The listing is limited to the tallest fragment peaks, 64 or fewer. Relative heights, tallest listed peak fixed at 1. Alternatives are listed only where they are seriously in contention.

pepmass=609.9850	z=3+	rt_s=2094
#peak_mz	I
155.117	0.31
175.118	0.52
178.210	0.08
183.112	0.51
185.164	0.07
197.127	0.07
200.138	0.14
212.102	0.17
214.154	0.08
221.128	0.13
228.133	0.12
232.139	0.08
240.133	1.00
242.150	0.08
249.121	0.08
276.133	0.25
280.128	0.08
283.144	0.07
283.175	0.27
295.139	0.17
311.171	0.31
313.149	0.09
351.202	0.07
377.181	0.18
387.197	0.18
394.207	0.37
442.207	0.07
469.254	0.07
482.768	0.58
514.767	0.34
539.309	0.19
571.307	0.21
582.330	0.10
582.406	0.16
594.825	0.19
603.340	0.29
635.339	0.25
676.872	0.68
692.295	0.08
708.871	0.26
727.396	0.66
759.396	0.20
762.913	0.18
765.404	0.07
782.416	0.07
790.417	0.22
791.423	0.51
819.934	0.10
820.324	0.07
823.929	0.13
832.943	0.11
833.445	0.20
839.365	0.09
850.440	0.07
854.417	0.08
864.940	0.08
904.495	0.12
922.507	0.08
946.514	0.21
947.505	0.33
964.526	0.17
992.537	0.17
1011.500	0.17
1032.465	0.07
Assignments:
- y1 +R, 175.118
- y3 +PD, 387.197
- y8^2, 514.767
- y9^2 +I, 571.307
- y10^2 +Q, 635.339
- y11^2 +F, 708.871
- y12^2 +T, 759.396
- b2 +(+26.02)-VG, 183.112
- b3 +G, 240.133
- b4 +A, 311.171
- y8-CH4SO, 964.526
- y8-NH3, 1011.500
- y8-CH4SO^2, 482.768
- y9-CH4SO^2, 539.309
- y10-CH4SO^2, 603.340
- y11-CH4SO^2, 676.872
- y12-CH4SO^2, 727.396
- b5-H2O, 394.207
- b8-H2O, 782.416
- a2, 155.117
- a4, 283.175
- int TFQ, 377.181
Best match: (+26.02)-VGGATFQIPM(+15.99)QIRPDR
Match confidence: 85%
PTMs: an acetaldehyde adduct on the N-terminus and oxidation on M10; Calculated monoisotopic mass: 1826.9461 Da; Matched intensity: 59%; Bonds covered: 9 of 15; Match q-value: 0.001; Protein match: Small ribosomal subunit protein uS7 (rpsG, A5FMY4); Residues: 82-97; Species: Flavobacterium johnsoniae; Neutral mass: 1826.933 Da; Order taken from the database: V1-G2, P9-R13, P14-D15

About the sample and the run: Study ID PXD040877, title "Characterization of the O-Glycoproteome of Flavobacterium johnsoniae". Organism of origin: Flavobacterium johnsoniae UW101. Sample conditions: strain: UW101; material: soluble fraction; extract: SDS-PAGE gel bands, trypsin digest. Proteolysis: trypsin. Source instrument: Orbitrap Fusion Lumos.